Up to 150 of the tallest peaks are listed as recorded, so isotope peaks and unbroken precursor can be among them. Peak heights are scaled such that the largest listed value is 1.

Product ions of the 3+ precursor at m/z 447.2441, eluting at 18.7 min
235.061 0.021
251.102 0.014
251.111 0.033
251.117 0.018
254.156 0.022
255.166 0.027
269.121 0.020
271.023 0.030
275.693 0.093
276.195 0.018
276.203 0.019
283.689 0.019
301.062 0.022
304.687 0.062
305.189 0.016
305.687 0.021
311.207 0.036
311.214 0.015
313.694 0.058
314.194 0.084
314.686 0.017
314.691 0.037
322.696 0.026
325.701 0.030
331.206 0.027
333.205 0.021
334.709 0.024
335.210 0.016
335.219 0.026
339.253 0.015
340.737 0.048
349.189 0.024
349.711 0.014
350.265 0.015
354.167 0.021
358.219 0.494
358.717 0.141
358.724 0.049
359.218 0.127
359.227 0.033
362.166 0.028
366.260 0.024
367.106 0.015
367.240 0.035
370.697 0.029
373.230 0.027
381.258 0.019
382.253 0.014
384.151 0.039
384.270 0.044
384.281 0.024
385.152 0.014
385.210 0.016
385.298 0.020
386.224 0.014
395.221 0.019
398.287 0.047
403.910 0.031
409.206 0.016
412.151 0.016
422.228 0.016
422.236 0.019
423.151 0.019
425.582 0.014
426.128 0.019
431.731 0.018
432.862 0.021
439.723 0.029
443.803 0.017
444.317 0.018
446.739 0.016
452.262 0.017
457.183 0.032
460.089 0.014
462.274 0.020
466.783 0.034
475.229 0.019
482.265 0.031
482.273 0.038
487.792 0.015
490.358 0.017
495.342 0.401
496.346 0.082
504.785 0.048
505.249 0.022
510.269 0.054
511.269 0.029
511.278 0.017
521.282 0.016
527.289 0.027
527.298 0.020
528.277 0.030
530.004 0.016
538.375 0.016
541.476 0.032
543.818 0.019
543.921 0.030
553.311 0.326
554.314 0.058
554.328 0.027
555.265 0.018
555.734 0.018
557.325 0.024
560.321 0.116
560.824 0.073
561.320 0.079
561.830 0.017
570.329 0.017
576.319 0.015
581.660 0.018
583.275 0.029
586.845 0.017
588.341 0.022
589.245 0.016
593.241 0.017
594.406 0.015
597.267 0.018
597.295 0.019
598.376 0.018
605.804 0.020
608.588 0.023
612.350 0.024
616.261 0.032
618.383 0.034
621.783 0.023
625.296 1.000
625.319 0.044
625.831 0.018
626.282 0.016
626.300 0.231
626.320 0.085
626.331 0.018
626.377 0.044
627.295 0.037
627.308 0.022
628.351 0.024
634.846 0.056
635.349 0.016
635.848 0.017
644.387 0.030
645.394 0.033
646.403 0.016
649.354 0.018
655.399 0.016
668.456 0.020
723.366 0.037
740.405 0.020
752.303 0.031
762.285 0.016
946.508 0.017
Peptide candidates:
#1 [Gln->pyro-Glu]-QLERDPRIKMA (confidence 0.99)
Error: +2.0 ppm
Protein match: Neuroendocrine convertase 2 (Pcsk2, P21661)
Organism: Mus musculus
Residues whose order the peaks leave open: Q1-E3
Ion assignments:
y(3)+	349.189
y(4)+	462.274
y(5)+	618.383
y(6)++	358.219
b(3)+	354.167
b(4)+	510.269
b(5)+	625.296
b(7)++	439.723
b(9)++	560.321
b(10)++	625.831
y(6)-NH3++	349.711
a(4)+	482.273
IKM internal	373.230
RIK internal	398.287
PRIK internal	495.342
y(6)++ isotope	358.717
y(6)++ isotope	358.724
y(6)++ 2nd isotope	359.218
y(6)++ 2nd isotope	359.227
PRIK internal isotope	496.346
b(4)+ isotope	511.269
b(9)++ isotope	560.824

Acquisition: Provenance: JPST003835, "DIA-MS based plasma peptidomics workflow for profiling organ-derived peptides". The sample was sourced from Mus musculus. Sample conditions: material: pancreas; extract: endogenous peptide extract. Protease treatment was omitted before the peptides were measured. The instrument was timsTOF HT.